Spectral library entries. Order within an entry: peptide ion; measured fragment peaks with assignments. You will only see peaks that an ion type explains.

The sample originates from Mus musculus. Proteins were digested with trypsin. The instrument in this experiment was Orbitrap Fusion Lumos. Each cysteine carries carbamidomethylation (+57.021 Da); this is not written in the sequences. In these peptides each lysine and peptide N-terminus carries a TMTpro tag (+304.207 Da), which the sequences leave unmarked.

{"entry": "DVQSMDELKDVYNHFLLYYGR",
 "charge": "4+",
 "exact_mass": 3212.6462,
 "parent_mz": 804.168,
 "mz": [110.071, 120.080, 136.075, 175.118, 305.214, 420.240, 519.309, 558.267, 647.367, 671.348, 784.432, 827.950, 885.465, 931.501, 980.466, 1068.554, 1073.554, 1182.604, 1345.667],
 "ab": [73, 100, 55, 32, 92, 38, 46, 21, 32, 33, 77, 17, 19, 82, 20, 18, 15, 26, 37],
 "ion": ["imm. H", "imm. F", "imm. Y", "y1", "tag ion", "b1", "b2", "y4", "b3", "y5", "y6", "b9++", "b10++", "y7", "b6", "y8", "b13++", "y9", "y10"]}
Reliability: very strong

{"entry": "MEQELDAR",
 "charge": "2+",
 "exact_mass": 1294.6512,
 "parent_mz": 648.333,
 "mz": [158.092, 175.118, 229.129, 246.155, 305.214, 361.182, 436.254, 474.267, 565.296, 693.356, 731.368, 794.404, 822.398, 1050.510],
 "ab": [8, 34, 8, 100, 27, 4, 11, 6, 8, 13, 6, 4, 12, 7],
 "ion": ["y1-NH3", "y1", "y2-NH3", "y2", "tag ion", "y3", "b1", "y4", "b2", "b3", "y6", "a4", "b4", "b6"]}
Reliability: very strong

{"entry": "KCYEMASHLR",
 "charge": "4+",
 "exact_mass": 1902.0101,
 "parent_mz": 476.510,
 "mz": [110.071, 136.075, 158.092, 175.119, 213.134, 225.098, 288.202, 296.135, 305.214, 408.234, 425.261, 512.293, 583.330, 709.520, 714.370, 737.515, 843.411, 869.550, 897.545, 1032.613, 1060.608, 1161.655, 1189.651],
 "ab": [34, 60, 17, 73, 12, 20, 29, 13, 97, 14, 23, 59, 66, 22, 45, 100, 15, 31, 93, 43, 39, 19, 55],
 "ion": ["imm. H", "imm. Y", "y1-NH3", "y1", "y3++", "int(SH)", "y2", "int(ASH)", "tag ion", "y3-NH3", "y3", "y4", "y5", "a1", "y6", "b1", "y7", "a2", "b2", "a3", "b3", "a4", "b4"]}
Reliability: very strong

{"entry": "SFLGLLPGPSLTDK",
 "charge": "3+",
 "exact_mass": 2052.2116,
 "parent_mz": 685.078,
 "mz": [120.080, 155.081, 157.097, 167.081, 185.092, 215.138, 224.102, 242.113, 305.214, 339.166, 392.246, 451.319, 452.250, 482.784, 539.314, 566.346, 624.403, 652.398, 667.393, 709.419, 780.477, 794.508, 822.502, 867.508, 935.586, 1021.582, 1100.623, 1118.633],
 "ab": [14, 10, 4, 4, 6, 4, 4, 5, 15, 6, 12, 65, 4, 4, 14, 28, 6, 23, 56, 100, 16, 12, 85, 5, 12, 16, 5, 17],
 "ion": ["imm. F", "int(PG)", "int(PS-CO)", "int(PS-H2O)", "int(PS)", "int(LT)", "int(GPS-H2O)", "int(GPS)", "tag ion", "int(PGPS)", "b1", "y1", "int(PGPSL)", "y6++", "b2", "y2", "a3", "b3", "y3", "b4", "y4", "a5", "b5", "y5", "b6", "y7", "y8-H2O", "y8"]}
Reliability: very strong